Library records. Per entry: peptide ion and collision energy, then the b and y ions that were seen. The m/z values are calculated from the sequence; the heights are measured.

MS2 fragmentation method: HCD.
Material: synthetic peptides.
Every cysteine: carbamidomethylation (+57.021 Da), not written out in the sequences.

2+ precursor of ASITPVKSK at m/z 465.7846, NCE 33
m=147.113 h=11 <y1>
m=159.076 h=12 <b2>
m=234.145 h=11 <y2>
m=272.160 h=4 <b3>
m=279.684 h=14 <y5++>
m=330.208 h=10 <y6++>
m=362.240 h=24 <y3>
m=373.208 h=12 <b4>
m=386.750 h=1 <y7++>
m=430.266 h=9 <y8++>
m=461.308 h=7 <y4>
m=558.361 h=100 <y5>
m=659.409 h=68 <y6>
m=772.493 h=12 <y7>
m=859.525 h=5 <y8>

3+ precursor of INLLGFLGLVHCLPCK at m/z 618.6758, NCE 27
m=147.113 h=2 <y1>
m=228.134 h=61 <b2>
m=307.143 h=2 <y2>
m=341.218 h=33 <b3>
m=404.196 h=18 <y3>
m=407.689 h=2 <y6++>
m=454.302 h=3 <b4>
m=457.223 h=2 <y7++>
m=513.765 h=2 <y8++>
m=517.280 h=3 <y4>
m=542.276 h=10 <y9++>
m=598.818 h=12 <y10++>
m=658.392 h=1 <b6>
m=672.352 h=10 <y11++>
m=677.311 h=6 <y5>
m=700.862 h=100 <y12++>
m=757.405 h=60 <y13++>
m=813.947 h=47 <y14++>
m=870.968 h=22 <y15++>
m=913.438 h=9 <y7>
m=1026.522 h=2 <y8>
m=1083.544 h=11 <y9>
m=1196.628 h=3 <y10>
m=1337.740 h=1 <b12>
m=1400.718 h=2 <y12>

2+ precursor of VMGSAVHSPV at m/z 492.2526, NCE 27
m=215.139 h=11 <y2>
m=231.116 h=30 <b2>
m=288.138 h=5 <b3>
m=302.171 h=4 <y3>
m=375.170 h=1 <b4>
m=377.198 h=1 <y8++>
m=433.713 h=5 <b9++>
m=439.230 h=12 <y4>
m=442.718 h=14 <y9++>
m=446.207 h=2 <b5>
m=538.298 h=4 <y5>
m=609.336 h=5 <y6>
m=682.334 h=2 <b7>
m=696.367 h=7 <y7>
m=753.389 h=100 <y8>
m=769.366 h=4 <b8>
m=866.419 h=4 <b9>
m=884.429 h=25 <y9>

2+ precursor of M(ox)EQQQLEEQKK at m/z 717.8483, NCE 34
m=147.113 h=54 <y1>
m=275.208 h=51 <y2>
m=277.085 h=70 <b2>
m=403.266 h=30 <y3>
m=405.144 h=90 <b3>
m=532.309 h=77 <y4>
m=661.352 h=100 <y5>
m=774.436 h=79 <y6>
m=902.494 h=82 <y7>
m=1030.553 h=64 <y8>
m=1158.611 h=29 <y9>
m=1287.654 h=19 <y10>

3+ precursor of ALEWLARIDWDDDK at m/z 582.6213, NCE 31
m=147.113 h=16 <y1>
m=185.128 h=39 <b2>
m=262.140 h=32 <y2>
m=314.171 h=8 <b3>
m=377.167 h=15 <y3>
m=492.194 h=6 <y4>
m=500.250 h=2 <b4>
m=531.746 h=5 <y8++>
m=567.265 h=27 <y9++>
m=623.807 h=33 <y10++>
m=678.273 h=15 <y5>
m=716.846 h=69 <y11++>
m=781.368 h=100 <y12++>
m=793.300 h=5 <y6>
m=837.910 h=7 <y13++>
m=906.384 h=3 <y7>
m=1133.522 h=4 <y9>
m=1246.606 h=1 <y10>